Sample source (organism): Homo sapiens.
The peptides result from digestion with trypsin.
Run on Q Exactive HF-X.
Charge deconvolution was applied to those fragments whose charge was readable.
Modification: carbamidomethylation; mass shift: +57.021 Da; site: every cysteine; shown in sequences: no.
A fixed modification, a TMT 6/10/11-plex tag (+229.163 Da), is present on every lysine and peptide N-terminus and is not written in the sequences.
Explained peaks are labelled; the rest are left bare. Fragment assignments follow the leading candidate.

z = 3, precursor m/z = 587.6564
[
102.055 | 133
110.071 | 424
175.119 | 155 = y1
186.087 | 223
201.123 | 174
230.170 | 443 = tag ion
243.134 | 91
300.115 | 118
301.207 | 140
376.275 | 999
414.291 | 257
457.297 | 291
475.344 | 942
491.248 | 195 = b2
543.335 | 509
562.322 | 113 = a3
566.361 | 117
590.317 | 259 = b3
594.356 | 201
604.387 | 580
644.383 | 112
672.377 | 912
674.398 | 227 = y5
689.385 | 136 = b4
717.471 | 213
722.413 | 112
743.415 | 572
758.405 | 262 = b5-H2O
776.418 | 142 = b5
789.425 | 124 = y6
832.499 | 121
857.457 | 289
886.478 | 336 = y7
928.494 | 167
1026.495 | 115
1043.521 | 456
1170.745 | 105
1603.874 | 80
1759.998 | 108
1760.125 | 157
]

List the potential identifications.
CTVVSVPDSLLWR
Probability: 99%

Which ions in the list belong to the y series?
y1, y5, y6 and y7.